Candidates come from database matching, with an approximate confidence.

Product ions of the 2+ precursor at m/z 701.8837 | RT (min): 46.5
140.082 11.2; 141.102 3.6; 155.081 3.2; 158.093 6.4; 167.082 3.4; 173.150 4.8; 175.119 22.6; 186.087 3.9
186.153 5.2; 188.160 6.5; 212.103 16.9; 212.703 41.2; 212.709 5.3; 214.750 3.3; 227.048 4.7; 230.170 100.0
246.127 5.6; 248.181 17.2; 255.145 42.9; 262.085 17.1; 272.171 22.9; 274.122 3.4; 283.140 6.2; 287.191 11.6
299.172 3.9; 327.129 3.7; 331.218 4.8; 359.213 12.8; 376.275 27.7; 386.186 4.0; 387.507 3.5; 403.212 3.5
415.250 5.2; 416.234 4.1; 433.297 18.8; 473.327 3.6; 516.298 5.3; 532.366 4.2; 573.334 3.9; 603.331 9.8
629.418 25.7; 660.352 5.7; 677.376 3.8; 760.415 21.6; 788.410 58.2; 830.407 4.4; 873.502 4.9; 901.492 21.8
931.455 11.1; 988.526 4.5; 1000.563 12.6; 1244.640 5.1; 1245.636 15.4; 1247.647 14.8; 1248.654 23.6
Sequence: [TMT6plex]-GQTSGQIVMPR
Assignment confidence: probable
Formula: C56[13C]4H104N17[15N]O18S; Calculated mass: 1401.7601 Da; Bond coverage: 10 of 10; Organism: Mus musculus
Assigned peaks: y1-NH3 158.09, y1 175.12, cleaved tag 230.17, y2-NH3 255.15, y2 272.17, b1 287.19, internal-GQI 299.17, y3-NH3 386.19, y3 403.21, b2 415.25, b3 516.30, b4 603.33, b5 660.35, a6 760.42, b6 788.41, a7 873.50, b7 901.49, y9 988.53, b8 1000.56

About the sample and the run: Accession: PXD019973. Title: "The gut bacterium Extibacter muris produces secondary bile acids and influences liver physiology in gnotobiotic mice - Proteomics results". The sample is from Mus musculus. Liver lysed in urea/CHAPS buffer, desalted, TMT-10-plex labelled; nano-UPLC (C18, 150 min gradient) on Q Exactive HF; search against mouse UniProt in ProteomeDiscoverer 2.2. Sample details: material: liver. Proteins were proteolysed with trypsin. The experiment used Q Exactive HF as its mass spectrometer.